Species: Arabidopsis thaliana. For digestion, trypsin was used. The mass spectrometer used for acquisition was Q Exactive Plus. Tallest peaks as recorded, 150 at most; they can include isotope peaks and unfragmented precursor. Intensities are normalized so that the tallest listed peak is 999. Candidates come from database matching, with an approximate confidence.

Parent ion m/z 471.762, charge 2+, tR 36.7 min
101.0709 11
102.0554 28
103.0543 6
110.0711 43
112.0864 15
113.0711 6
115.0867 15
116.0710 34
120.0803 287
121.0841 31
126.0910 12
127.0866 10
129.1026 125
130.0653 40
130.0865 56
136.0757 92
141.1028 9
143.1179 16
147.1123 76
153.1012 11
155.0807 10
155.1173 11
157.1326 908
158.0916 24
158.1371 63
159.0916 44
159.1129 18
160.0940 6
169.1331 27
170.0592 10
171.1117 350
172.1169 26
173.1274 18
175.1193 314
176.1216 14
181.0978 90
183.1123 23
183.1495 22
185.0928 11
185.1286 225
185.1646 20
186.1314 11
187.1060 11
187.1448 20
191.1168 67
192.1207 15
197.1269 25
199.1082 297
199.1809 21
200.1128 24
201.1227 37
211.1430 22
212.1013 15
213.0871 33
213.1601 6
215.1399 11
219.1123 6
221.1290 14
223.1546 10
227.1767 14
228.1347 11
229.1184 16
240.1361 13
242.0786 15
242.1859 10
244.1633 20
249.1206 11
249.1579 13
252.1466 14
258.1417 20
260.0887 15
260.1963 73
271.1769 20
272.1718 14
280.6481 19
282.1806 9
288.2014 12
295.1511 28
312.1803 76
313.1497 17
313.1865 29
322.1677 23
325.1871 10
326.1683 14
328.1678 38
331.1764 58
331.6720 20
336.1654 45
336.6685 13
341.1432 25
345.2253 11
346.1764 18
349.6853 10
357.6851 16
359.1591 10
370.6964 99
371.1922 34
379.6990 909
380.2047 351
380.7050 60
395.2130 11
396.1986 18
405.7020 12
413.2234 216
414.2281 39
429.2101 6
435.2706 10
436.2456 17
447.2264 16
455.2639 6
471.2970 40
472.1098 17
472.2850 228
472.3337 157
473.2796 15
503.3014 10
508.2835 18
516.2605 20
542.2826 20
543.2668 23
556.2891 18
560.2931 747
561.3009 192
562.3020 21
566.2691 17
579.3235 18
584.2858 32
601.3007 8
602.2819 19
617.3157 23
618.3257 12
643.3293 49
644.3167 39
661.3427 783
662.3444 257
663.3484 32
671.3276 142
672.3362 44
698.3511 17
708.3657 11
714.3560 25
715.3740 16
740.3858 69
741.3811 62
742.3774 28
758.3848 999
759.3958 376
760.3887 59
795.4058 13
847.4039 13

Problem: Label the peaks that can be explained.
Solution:
y1: 175.12
y2: 312.18
y3: 413.22
y4: 560.29
y4++: 280.65
y5: 661.34
y5++: 331.18
y6: 758.38
y6++: 379.70
y7++: 436.25
b2: 185.13
b3: 282.18
y1-NH3: 158.09
y2-NH3: 295.15
y3-H2O: 395.21
y3-NH3: 396.20
y4-H2O: 542.28
y4-NH3: 543.27
y5-H2O: 643.33
y5-NH3: 644.32
y5-H2O++: 322.17
y6-H2O: 740.39
y6-H2O++: 370.70
y6-NH3++: 371.19
a2: 157.13
internal-PT-CO: 171.11
internal-PT-H2O: 181.10
internal-LP-CO: 183.15
internal-PT: 199.11
internal-LP: 211.14
internal-PTF-H2O: 328.17
internal-PTF: 346.18
internal-PTFT: 447.23
internal-PTFTH: 584.29
Imm-H: 110.07
Imm-R-NH3: 112.09
Imm-F: 120.08
Imm-F iso1: 121.08
a2 iso1: 158.14
internal-PT-CO iso1: 172.12
y1 iso1: 176.12
b2 iso1: 186.13
internal-PT iso1: 200.11
y2 iso1: 313.19
y6++ iso1: 380.20
y6++ iso2: 380.71
y3 iso1: 414.23
y4 iso1: 561.30
y4 iso2: 562.30
y5 iso1: 662.34
y5 iso2: 663.35

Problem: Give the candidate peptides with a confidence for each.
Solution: ALPTFTHR
Assignment confidence: very strong